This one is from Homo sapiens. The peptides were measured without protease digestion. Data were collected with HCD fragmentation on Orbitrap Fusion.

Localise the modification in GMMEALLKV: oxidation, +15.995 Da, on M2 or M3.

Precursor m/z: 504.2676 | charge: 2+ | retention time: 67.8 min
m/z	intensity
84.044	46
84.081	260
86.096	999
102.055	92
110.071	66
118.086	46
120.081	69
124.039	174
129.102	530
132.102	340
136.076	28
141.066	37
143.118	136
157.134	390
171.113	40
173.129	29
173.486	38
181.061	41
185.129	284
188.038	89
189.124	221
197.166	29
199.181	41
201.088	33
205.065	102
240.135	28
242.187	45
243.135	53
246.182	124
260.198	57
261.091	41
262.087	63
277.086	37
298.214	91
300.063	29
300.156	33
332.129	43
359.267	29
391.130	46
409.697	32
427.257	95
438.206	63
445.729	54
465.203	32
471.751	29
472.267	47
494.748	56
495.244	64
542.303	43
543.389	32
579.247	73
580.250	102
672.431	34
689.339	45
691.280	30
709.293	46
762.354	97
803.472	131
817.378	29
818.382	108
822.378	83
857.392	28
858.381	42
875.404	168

Modification at M2 explains b2+ at 205.065 and y7+ at 803.472; modification at M3 does not. Position of the modification: M2. Written out: GM[+15.9949]MEALLKV.

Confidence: very strong
Ions assigned:
m/z 84.044: imm(E-H2O)
m/z 84.081: imm(K-NH3)
m/z 86.096: imm(L/I)
m/z 102.055: imm(E)
m/z 118.086: y1+
m/z 141.066: b2-CH4SO+
m/z 205.065: b2+
m/z 246.182: y2+
m/z 332.129: int MEA
m/z 359.267: y3+
m/z 445.729: b8++
m/z 472.267: parent-CH4SO++
m/z 543.389: y5+
m/z 672.431: y6+
m/z 762.354: b7+
m/z 803.472: y7+
Likely interfering peptide: ALLENM[+15.9949]EGL, 2+, precursor 503.25. Ions: y1+ 132.102, b2+ 185.129, y2+ 189.124, b3+ 298.214, b4+ 427.257, y4+ 465.203, y5+ 579.247, b7+ 817.378